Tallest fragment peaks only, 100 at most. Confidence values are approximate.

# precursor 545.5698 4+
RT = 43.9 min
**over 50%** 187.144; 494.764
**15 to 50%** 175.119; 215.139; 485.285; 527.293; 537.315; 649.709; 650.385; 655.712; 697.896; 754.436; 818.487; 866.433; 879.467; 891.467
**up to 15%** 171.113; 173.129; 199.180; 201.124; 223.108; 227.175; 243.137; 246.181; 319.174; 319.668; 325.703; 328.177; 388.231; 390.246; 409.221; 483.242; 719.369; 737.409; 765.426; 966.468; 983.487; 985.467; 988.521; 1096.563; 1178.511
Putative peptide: TLESLKLSHEQLLEVKRR (fairly high, 90%)
Elemental formula: C95H167N29O29
Bonds covered: 5 of 17
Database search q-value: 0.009
Order taken from the database: T1-L2, E3-L5, S8-R17
Explained peaks:
- a(2), 187.144
- y(12)^2+, 754.436
- y(16)^3+, 655.712
- y(11)^2+, 697.896
- b(2), 215.139
- y(1), 175.119
- y(13)^2+, 818.487
- int. LL-CO, 199.180
- int. SL-CO, 173.129
- int. SL, 201.124
- int. LL, 227.175

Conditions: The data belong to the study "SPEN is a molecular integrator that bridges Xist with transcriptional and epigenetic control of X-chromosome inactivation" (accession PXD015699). Species: Mus musculus. Digestion: trypsin. Acquisition details: instrument Q Exactive HF-X, fragmentation HCD.